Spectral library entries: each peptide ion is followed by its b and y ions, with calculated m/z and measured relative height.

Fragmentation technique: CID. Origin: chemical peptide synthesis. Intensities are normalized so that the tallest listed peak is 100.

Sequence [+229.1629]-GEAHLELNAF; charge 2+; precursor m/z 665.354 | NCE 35
582.814 [100] <b(9)^2>
547.296 [62] <b(8)^2>
433.732 [29] <b(6)^2>
490.274 [21] <b(7)^2>
866.457 [14] <b(6)>
737.414 [11] <b(5)>
624.330 [10] <b(4)>
979.541 [9] <b(7)>
369.211 [4] <b(5)^2>
416.234 [3] <b(2)>
464.250 [2] <y(4)>
487.271 [2] <b(3)>
351.166 [1] <y(3)>
593.293 [1] <y(5)>
706.377 [1] <y(6)>
843.436 [1] <y(7)>

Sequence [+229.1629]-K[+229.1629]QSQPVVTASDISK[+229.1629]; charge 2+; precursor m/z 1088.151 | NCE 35
930.577 [100] <b(4)>
1245.725 [85] <y(10)>
576.392 [64] <y(3)>
1599.911 [60] <b(11)>
950.536 [47] <y(7)>
1225.767 [34] <b(7)>
587.428 [29] <b(1)>
1126.698 [29] <b(6)>
1049.604 [27] <y(8)>
463.308 [24] <y(2)>
778.451 [23] <y(5)>
800.459 [21] <b(11)^2>
715.487 [20] <b(2)>
1460.816 [19] <y(12)>
849.488 [17] <y(6)>
376.276 [14] <y(1)>
802.519 [14] <b(3)>
1326.815 [14] <b(8)>
1397.852 [14] <b(9)>
1588.874 [12] <y(13)>
1712.995 [12] <b(12)>
691.419 [11] <y(4)>
613.387 [7] <b(7)^2>
900.517 [7] <b(13)^2>
1484.884 [7] <b(10)>
1800.027 [7] <b(13)>
687.396 [5] <y(11)^2>
1373.784 [5] <y(11)>
1027.630 [4] <b(5)>
663.911 [3] <b(8)^2>
857.001 [3] <b(12)^2>
1148.672 [3] <y(9)>
699.429 [2] <b(9)^2>
742.945 [2] <b(10)^2>

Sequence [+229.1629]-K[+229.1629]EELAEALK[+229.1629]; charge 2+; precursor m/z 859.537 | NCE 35
1158.677 [100] <b(6)>
560.397 [99] <y(3)>
376.276 [81] <y(1)>
1342.798 [73] <b(8)>
1229.714 [61] <b(7)>
845.513 [57] <b(3)>
1131.646 [49] <y(8)>
716.471 [48] <b(2)>
760.477 [43] <y(5)>
873.561 [42] <y(6)>
1002.603 [42] <y(7)>
587.428 [40] <b(1)>
958.597 [40] <b(4)>
489.360 [35] <y(2)>
1029.635 [35] <b(5)>
615.361 [32] <b(7)^2>
689.440 [31] <y(4)>
579.842 [29] <b(6)^2>
671.903 [21] <b(8)^2>
515.321 [6] <b(5)^2>
479.802 [5] <b(4)^2>
501.805 [3] <y(7)^2>

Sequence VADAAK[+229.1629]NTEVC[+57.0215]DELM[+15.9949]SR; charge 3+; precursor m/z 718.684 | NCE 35
926.371 [100] <y(7)>
1025.439 [78] <y(8)>
863.919 [52] <y(12)^2>
899.515 [48] <b(7)>
565.306 [45] <b(9)^2>
685.290 [42] <y(11)^2>
1154.482 [42] <y(9)>
766.340 [38] <y(6)>
1000.562 [38] <b(8)>
500.785 [37] <b(8)^2>
992.469 [30] <y(15)^2>
614.840 [27] <b(10)^2>
522.270 [22] <y(4)>
651.313 [22] <y(5)>
934.956 [22] <y(14)^2>
694.856 [19] <b(11)^2>
463.689 [18] <y(7)^2>
785.472 [18] <b(6)>
513.223 [16] <y(8)^2>
409.186 [15] <y(3)>
990.466 [14] <b(16)^2>
1129.605 [14] <b(9)>
752.369 [12] <b(12)^2>
357.177 [11] <b(4)>
816.890 [11] <b(13)^2>
1027.988 [11] <y(16)^2>
1369.572 [11] <y(11)>
393.240 [10] <b(6)^2>
428.214 [10] <b(5)>
1255.529 [10] <y(10)>
873.432 [8] <b(14)^2>
1228.673 [8] <b(10)>
286.140 [7] <b(3)>
628.268 [7] <y(10)^2>
383.674 [5] <y(6)^2>
450.261 [5] <b(7)^2>
946.950 [5] <b(15)^2>
262.151 [4] <y(2)>
577.744 [4] <y(9)^2>
326.160 [3] <y(5)^2>

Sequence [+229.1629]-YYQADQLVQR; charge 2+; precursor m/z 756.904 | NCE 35
643.389 [100] <y(5)>
870.419 [100] <b(5)>
1120.575 [22] <y(9)>
684.355 [20] <b(3)>
556.297 [17] <b(2)>
393.234 [14] <b(1)>
1111.562 [13] <b(7)>
998.478 [12] <b(6)>
1210.631 [12] <b(8)>
829.453 [10] <y(7)>
957.511 [10] <y(8)>
1338.689 [8] <b(9)>
515.330 [3] <y(4)>
303.178 [2] <y(2)>
402.246 [2] <y(3)>

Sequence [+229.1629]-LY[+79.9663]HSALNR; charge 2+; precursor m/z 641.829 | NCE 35
1108.539 [100] <b(7)>
554.773 [63] <b(7)^2>
402.246 [51] <y(3)>
560.315 [48] <y(5)>
994.496 [46] <b(6)>
723.343 [44] <b(3)>
586.284 [40] <b(2)>
473.283 [36] <y(4)>
343.254 [35] <b(1)>
940.404 [35] <y(7)>
697.374 [34] <y(6)>
881.412 [33] <b(5)>
441.210 [26] <b(5)^2>
497.752 [24] <b(6)^2>
289.162 [22] <y(2)>
405.691 [12] <b(4)^2>
470.705 [11] <y(7)^2>
810.375 [9] <b(4)>
237.145 [3] <y(4)^2>

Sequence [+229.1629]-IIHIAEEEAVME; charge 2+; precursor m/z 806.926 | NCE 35
618.345 [100] <b(9)^2>
667.880 [56] <b(10)^2>
733.400 [32] <b(11)^2>
582.827 [16] <b(8)^2>
777.518 [6] <b(5)>
518.305 [4] <b(7)^2>
706.481 [4] <b(4)>
593.397 [3] <b(3)>
707.292 [3] <y(6)>
906.561 [3] <b(6)>
1334.752 [3] <b(10)>
343.254 [2] <b(1)>
449.206 [2] <y(4)>
1035.604 [2] <b(7)>
1164.646 [2] <b(8)>
1235.683 [2] <b(9)>
453.784 [1] <b(6)^2>
578.249 [1] <y(5)>
635.803 [1] <y(11)^2>
907.371 [1] <y(8)>
1270.598 [1] <y(11)>

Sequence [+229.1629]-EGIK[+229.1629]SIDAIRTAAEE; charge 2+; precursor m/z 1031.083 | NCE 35
860.447 [100] <y(8)>
1201.719 [98] <b(7)>
851.980 [37] <y(14)^2>
957.557 [34] <b(14)^2>
771.474 [14] <b(10)^2>
601.363 [11] <b(7)^2>
857.517 [11] <b(12)^2>
886.576 [11] <b(4)>
893.035 [11] <b(13)^2>
1175.590 [11] <y(11)>
973.608 [7] <b(5)>
975.474 [7] <y(9)>
676.326 [6] <y(6)>
693.424 [5] <b(9)^2>
1086.692 [5] <b(6)>
1385.840 [5] <b(9)>
1532.848 [5] <y(12)>
1702.954 [5] <y(14)>
529.318 [4] <b(3)>
636.882 [4] <b(8)^2>
766.928 [4] <y(12)^2>
789.410 [4] <y(7)>
821.998 [4] <b(11)^2>
1088.558 [4] <y(10)>
1272.756 [4] <b(8)>
359.213 [3] <b(1)>
416.234 [3] <b(2)>
544.783 [2] <y(10)^2>
823.470 [2] <y(13)^2>

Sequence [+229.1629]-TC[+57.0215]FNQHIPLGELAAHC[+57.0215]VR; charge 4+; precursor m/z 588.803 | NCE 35
611.822 [100] <y(11)^2>
763.885 [53] <b(11)^2>
509.242 [50] <b(6)^2>
571.277 [45] <y(4)>
565.784 [38] <b(7)^2>
668.364 [29] <y(12)^2>
642.314 [26] <y(5)>
713.351 [23] <y(6)>
572.298 [20] <y(15)^3>
820.427 [19] <b(12)^2>
880.418 [19] <b(5)>
413.721 [18] <y(7)^2>
563.295 [17] <y(10)^2>
434.218 [15] <y(3)>
491.249 [13] <b(2)>
506.753 [13] <y(9)^2>
674.665 [13] <y(17)^3>
855.945 [12] <b(13)^2>
736.893 [11] <y(13)^2>
699.364 [10] <b(10)^2>
286.142 [9] <y(4)^2>
726.698 [9] <b(17)^3>
1130.561 [9] <b(7)>
478.243 [8] <y(8)^2>
670.853 [8] <b(9)^2>
752.360 [8] <b(4)>
891.464 [8] <b(14)^2>
357.179 [7] <y(6)^2>
321.661 [6] <y(5)^2>
534.284 [6] <y(14)^3>
614.311 [6] <b(8)^2>
638.317 [6] <b(3)>
826.435 [6] <y(7)>
1012.499 [6] <y(9)>
621.321 [5] <y(16)^3>
640.331 [5] <b(15)^3>
693.675 [5] <b(16)^3>
274.187 [3] <y(2)>
445.912 [3] <y(12)^3>
1017.477 [3] <b(6)>
1222.636 [3] <y(11)>
175.119 [2] <y(1)>
331.218 [2] <b(1)>
408.217 [2] <y(11)^3>
800.922 [1] <y(14)^2>
931.478 [1] <y(16)^2>

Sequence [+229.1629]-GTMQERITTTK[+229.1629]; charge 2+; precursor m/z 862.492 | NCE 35
776.381 [100] <b(5)>
948.604 [77] <y(6)>
679.419 [45] <y(4)>
792.503 [45] <y(5)>
376.276 [41] <y(1)>
932.482 [41] <b(6)>
647.338 [32] <b(4)>
1348.709 [27] <b(10)>
474.806 [23] <y(6)^2>
477.323 [23] <y(2)>
578.371 [18] <y(3)>
668.876 [18] <y(9)^2>
1045.566 [14] <b(7)>
1077.646 [14] <y(7)>
1146.614 [14] <b(8)>
388.239 [9] <b(2)>
519.280 [9] <b(3)>
674.858 [9] <b(10)^2>
719.400 [9] <y(10)^2>
1205.705 [9] <y(8)>
1247.661 [9] <b(9)>
1336.746 [9] <y(9)>
466.745 [5] <b(6)^2>
603.356 [5] <y(8)^2>
624.334 [5] <b(9)^2>
1437.793 [5] <y(10)>

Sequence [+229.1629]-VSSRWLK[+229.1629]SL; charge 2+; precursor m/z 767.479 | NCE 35
658.416 [100] <b(7)^2>
701.932 [88] <b(8)^2>
689.476 [73] <y(4)>
875.555 [35] <y(5)>
1205.720 [27] <y(8)>
576.392 [23] <y(3)>
659.404 [23] <b(4)>
958.567 [15] <b(6)>
329.239 [12] <b(1)>
603.364 [12] <y(8)^2>
416.271 [8] <b(2)>
559.848 [8] <y(7)^2>
1031.656 [8] <y(6)>
1118.688 [8] <y(7)>
503.303 [4] <b(3)>
845.483 [4] <b(5)>

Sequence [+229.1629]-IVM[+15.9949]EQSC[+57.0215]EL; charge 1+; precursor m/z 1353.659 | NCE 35
1222.565 [100] <b(8)>
846.459 [32] <b(5)>
1093.522 [27] <b(7)>
933.491 [25] <b(6)>
718.401 [20] <b(4)>
442.323 [16] <b(2)>
1011.412 [12] <y(8)>
589.358 [9] <b(3)>
912.344 [4] <y(7)>
765.308 [2] <y(6)>
636.266 [1] <y(5)>